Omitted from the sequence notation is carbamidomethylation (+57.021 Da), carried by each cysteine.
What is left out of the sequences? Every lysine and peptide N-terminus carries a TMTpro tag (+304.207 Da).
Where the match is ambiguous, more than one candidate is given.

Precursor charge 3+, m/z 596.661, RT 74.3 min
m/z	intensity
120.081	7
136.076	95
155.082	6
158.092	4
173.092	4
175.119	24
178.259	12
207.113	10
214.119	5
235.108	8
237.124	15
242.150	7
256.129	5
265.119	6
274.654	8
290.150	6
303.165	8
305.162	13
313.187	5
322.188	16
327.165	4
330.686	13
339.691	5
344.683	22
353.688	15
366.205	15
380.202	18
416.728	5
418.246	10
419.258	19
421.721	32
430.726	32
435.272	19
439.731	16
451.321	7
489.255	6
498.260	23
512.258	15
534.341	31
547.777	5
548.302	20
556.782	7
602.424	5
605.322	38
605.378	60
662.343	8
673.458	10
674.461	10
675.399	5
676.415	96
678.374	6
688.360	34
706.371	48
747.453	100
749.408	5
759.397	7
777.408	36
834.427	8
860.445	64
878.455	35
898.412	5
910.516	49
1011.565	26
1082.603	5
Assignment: NEGTATYAAAVLFR, 99%
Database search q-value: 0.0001; Source protein: Junction plakoglobin (Jup, Q02257); Residues: 638-651; Precursor neutral mass: 1786.961 Da; Order not fixed by the main ion series: none
Ions assigned:
120.081	7	F immonium
136.076	95	Y immonium
155.082	6	internal TA-18
158.092	4	y1-17
173.092	4	internal TA
175.119	24	y1
178.259	12	?
207.113	10	internal YA-28
214.119	5	internal AAA
235.108	8	internal YA
237.124	15	internal TY-28
242.150	7	internal AAV
256.129	5	?
265.119	6	internal TY
274.654	8	?
290.150	6	?
303.165	8	?
305.162	13	y2-17
313.187	5	internal AAAV
322.188	16	y2
327.165	4	?
330.686	13	?
339.691	5	?
344.683	22	?
353.688	15	?
366.205	15	?
380.202	18	?
416.728	5	?
418.246	10	y3-17
419.258	19	b1
421.721	32	?
430.726	32	?
435.272	19	y3
439.731	16	?
451.321	7	?
489.255	6	?
498.260	23	?
512.258	15	?
534.341	31	y4
547.777	5	?
548.302	20	b2
556.782	7	?
602.424	5	?
605.322	38	b3
605.378	60	y5
662.343	8	?
673.458	10	?
674.461	10	?
675.399	5	?
676.415	96	y6
678.374	6	a4
688.360	34	b4-18
706.371	48	b4
747.453	100	y7
749.408	5	a5
759.397	7	b5-18
777.408	36	b5
834.427	8	?
860.445	64	b6-18
878.455	35	b6
898.412	5	?
910.516	49	y8
1011.565	26	y9
1082.603	5	y10

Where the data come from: Organism of origin: Mus musculus. Recorded for this sample: material: heart. Digestion was done with trypsin. Peptides were fragmented with HCD and the spectra were recorded on Orbitrap Fusion Lumos.